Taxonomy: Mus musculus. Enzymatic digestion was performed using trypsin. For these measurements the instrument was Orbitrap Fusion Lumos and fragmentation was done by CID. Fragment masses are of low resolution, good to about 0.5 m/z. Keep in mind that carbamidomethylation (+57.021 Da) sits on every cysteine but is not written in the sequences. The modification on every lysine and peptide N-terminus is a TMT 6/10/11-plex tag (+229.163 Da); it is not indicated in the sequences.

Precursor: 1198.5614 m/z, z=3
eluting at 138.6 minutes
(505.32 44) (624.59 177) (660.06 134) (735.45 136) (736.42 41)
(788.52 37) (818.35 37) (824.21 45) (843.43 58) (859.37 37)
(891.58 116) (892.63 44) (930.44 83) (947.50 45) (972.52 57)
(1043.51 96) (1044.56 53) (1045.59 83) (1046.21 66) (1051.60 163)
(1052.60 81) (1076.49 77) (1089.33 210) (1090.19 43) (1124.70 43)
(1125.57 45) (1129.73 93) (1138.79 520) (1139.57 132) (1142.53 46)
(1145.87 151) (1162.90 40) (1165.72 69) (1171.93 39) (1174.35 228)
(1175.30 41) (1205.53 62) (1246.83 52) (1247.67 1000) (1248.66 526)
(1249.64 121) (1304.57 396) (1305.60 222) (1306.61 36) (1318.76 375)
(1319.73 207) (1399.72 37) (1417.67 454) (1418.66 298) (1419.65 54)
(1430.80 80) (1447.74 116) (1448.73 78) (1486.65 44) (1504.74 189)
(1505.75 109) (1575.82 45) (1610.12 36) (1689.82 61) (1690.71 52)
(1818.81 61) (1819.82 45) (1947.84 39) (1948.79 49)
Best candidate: GGSEEEEEEVLSGQEEAQEAPVCGVTEEK
Confidence: high
Alternatives: none found
Modifications: only the fixed ones | Explained intensity: 84% | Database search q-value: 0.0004 | Source protein: Transmembrane protein 119 (Tmem119, Q8R138) | Organism: Mus musculus | Order not shown by the fragments: G1-E6, G13-Q14, P21-V22, G24-V25, T26-E27, E28-K29
Fragment ions: y2 = 505.32 | y9^2 = 624.59 | y10^2 = 660.06 | y4 = 735.45 | y4 iso1 = 736.42 | y12^2 = 788.52 | b6 = 818.35 | y6 = 891.58 | y6 iso1 = 892.63 | b7-17 = 930.44 | b7 = 947.50 | y17^2 = 1045.59 | y7 = 1051.60 | y7 iso1 = 1052.60 | b8 = 1076.49 | y18^2 = 1089.33 | b19-18^2 = 1129.73 | b19^2 = 1138.79 | y19^2 = 1145.87 | b20^2 = 1174.35 | b9 = 1205.53 | y9 = 1247.67 | y9 iso1 = 1248.66 | b10 = 1304.57 | b10 iso1 = 1305.60 | y10 = 1318.76 | y10 iso1 = 1319.73 | b11-18 = 1399.72 | b11 = 1417.67 | b11 iso1 = 1418.66 | y11 = 1447.74 | y11 iso1 = 1448.73 | b12-18 = 1486.65 | b12 = 1504.74 | b12 iso1 = 1505.75 | y12 = 1575.82 | b14 = 1689.82 | b14 iso1 = 1690.71 | b15 = 1818.81 | b15 iso1 = 1819.82 | b16 = 1947.84 | b16 iso1 = 1948.79